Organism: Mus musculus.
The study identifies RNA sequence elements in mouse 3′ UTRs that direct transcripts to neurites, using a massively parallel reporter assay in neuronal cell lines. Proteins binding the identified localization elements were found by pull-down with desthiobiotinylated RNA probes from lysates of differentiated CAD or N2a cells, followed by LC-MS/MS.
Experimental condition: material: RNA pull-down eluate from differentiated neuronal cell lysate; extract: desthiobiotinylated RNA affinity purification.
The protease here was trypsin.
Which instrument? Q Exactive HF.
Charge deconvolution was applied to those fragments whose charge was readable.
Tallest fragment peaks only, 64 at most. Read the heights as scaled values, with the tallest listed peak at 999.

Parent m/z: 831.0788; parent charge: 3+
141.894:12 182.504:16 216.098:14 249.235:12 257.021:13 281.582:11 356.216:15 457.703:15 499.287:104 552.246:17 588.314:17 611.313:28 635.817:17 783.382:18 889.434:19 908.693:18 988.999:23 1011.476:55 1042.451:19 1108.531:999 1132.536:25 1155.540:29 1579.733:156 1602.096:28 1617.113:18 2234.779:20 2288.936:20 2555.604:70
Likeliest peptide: KVPPQNDSFGAQLPPMHQQQSR via the M+1 peak
Chance of being right: 35%
Also possible: none of these 65%
Precursor neutral mass: 2490.215 Da (M+1 peak)
Annotated peaks: 783.382 = y6; 1011.476 = y8; 1108.531 = y9; 611.313 = y10++; 216.098 = int. QS